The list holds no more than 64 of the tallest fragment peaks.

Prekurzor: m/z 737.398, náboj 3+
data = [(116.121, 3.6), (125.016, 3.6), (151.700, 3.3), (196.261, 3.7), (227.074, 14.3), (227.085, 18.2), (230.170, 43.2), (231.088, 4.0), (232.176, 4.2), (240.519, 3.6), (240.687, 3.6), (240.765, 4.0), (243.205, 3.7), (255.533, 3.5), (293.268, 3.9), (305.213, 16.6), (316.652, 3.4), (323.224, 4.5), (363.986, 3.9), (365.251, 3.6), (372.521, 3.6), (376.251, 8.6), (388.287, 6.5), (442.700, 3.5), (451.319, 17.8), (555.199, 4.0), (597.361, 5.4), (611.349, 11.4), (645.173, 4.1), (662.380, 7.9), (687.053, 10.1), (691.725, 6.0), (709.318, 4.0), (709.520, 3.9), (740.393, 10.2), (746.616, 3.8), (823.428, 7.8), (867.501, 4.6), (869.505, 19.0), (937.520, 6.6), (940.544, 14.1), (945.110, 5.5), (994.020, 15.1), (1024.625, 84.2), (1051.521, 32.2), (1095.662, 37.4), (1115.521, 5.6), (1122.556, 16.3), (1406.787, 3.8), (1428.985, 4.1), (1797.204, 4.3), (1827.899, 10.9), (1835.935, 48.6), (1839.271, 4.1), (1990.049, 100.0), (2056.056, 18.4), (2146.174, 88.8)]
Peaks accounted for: 451.32 = y1 +K[+304.2071] | 611.35 = y2 +C[+57.0215] | 740.39 = y3 +E | 1115.52 = y6 +PMM[+15.9949] | 376.25 = b1 +[+304.2071]-A | 1024.63 = b4 +K[+304.2071]TD | 1095.66 = b5 +A | 662.38 = b7(2+) +PM | 823.43 = y4-CH4SO | 1051.52 = y6-CH4SO | 1122.56 = y7-CH4SO | 1406.79 = b8-CH4SO | 305.21 = tag ion
Assignment: [+304.2071]-AK[+304.2071]TDAPMM[+15.9949]EC[+57.0215]K[+304.2071]
Conf.: 95%
Modified residues: a TMTpro tag on the N-terminus, a TMTpro tag on K2, oxidation on M8, carbamidomethylation on C10 and a TMTpro tag on K11
Formula: C75[13C]21H163N17[15N]6O28S3
Monoisotopic mass: 2209.1727 Da

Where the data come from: Enzymatic digestion was performed using trypsin. The instrument used was Orbitrap Exploris 480. These are deconvoluted peaks, so an ion of higher charge, the precursor included, can appear at its 1+ m/z.